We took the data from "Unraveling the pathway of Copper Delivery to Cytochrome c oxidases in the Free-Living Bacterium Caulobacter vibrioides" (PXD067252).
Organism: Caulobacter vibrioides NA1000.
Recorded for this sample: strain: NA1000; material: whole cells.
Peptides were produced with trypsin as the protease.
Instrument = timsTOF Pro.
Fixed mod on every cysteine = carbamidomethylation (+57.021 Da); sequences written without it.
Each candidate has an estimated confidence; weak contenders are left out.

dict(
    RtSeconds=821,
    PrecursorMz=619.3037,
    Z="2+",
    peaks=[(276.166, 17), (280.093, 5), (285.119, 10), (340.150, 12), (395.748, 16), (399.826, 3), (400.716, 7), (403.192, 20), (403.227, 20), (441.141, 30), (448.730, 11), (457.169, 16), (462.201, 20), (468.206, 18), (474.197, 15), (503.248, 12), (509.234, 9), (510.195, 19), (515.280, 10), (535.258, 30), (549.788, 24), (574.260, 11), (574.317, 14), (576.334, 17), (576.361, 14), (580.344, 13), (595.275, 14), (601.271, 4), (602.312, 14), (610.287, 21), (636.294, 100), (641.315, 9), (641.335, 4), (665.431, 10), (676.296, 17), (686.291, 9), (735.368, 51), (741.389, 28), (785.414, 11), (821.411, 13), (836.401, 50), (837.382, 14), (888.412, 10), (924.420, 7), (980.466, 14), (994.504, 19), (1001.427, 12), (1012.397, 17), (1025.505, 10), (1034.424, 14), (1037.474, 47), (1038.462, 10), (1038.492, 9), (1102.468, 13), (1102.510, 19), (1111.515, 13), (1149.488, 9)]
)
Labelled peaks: y2 +TR 276.166 | y6 636.294 | y7 +V 735.368 | y8 +T 836.401 | y10 +NS 1037.474 | b5 503.248 | b6 +V 602.312 | a6 574.317
Putative peptide: VTNSTVTSGDTR
How sure: 90%
Formula: C48H84N16O22
Monoisotopic mass: 1236.5946 Da
Precursor mass error: -1.4 ppm
Species: Caulobacter vibrioides
Precursor neutral mass: 1236.593 Da
Order taken from the database: V1-T2, N3-S4, T7-D10, T11-R12